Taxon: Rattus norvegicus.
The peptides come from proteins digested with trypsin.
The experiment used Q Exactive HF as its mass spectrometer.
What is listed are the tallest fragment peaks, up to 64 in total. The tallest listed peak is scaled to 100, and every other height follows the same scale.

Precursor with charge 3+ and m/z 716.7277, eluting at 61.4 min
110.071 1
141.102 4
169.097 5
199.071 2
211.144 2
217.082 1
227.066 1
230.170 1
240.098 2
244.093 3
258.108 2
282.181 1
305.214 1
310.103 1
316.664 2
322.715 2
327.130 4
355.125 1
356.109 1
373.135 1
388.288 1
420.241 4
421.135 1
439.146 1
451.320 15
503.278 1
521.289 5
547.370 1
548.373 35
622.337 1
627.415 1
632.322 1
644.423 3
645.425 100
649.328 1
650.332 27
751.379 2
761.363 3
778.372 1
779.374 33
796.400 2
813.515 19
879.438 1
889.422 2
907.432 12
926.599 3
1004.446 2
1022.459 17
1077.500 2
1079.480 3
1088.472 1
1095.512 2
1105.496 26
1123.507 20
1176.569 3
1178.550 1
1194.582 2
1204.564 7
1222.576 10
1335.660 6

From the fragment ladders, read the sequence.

Since the precursor at m/z 716.7277 has charge 3+, its neutral mass is 2147.161 Da.

y ladder (C-terminus first), start = water + proton (19.018):
y1 451.320: +432.302 = K(+304.21)
y2 548.373: +97.053 = P
y3 645.425: +97.052 = P
y5 813.515: +168.090 = a mass that would fit A + P
y6 926.599: +113.084 = L/I
From the last y ion up to MH+: 1221.57 = a gap of unknown composition

b-ion ladder, read starting at the N-terminus, from a single proton (1.007):
b1 420.241: +419.234 = D with the terminal +304.21
b2 521.289: +101.048 = T
b3 650.332: +129.043 = E
b4 779.374: +129.042 = E
b5 907.432: +128.058 = Q
b6 1022.459: +115.027 = D
b7 1123.507: +101.048 = T
b8 1222.576: +99.069 = V
b9 1335.660: +113.084 = L/I

What the steps support is [TMTpro]-DTEEQDTVL[gap 168.090]PPK[TMTpro]; they leave the rest open. I and L are not distinguished.

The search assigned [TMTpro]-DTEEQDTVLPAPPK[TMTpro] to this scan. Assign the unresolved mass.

168.090 Da is PA, whose residues add up to 168.090.
Whole peptide: calculated 2147.161 Da, measured 2147.161.

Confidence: 99%
Peak identities: 645.43 y3, 548.37 y2, 779.37 b4, 650.33 b3, 1105.50 b7-H2O, 1123.51 b7, 813.52 y5, 1022.46 b6, 451.32 y1, 907.43 b5, 1222.58 b8, 1204.56 b8-H2O, 1335.66 b9, 521.29 b2, 169.10 internal-PA, 141.10 internal-PA-CO, 420.24 b1, 926.60 y6, 244.09 internal-QD, 761.36 b4-H2O, 240.10 internal-EQ-H2O, 1194.58 a8, 1004.45 b6-H2O, 889.42 b5-H2O, 211.14 internal-LP, 1095.51 a7, 199.07 internal-DT-H2O, 751.38 a4, 258.11 internal-EQ, 627.42 y3-H2O, 217.08 internal-DT, 305.21 tag ion, 355.13 internal-EQD-H2O, 373.14 internal-EQD, 503.28 b2-H2O, 282.18 internal-LPA, 622.34 a3, 879.44 a5, 632.32 b3-H2O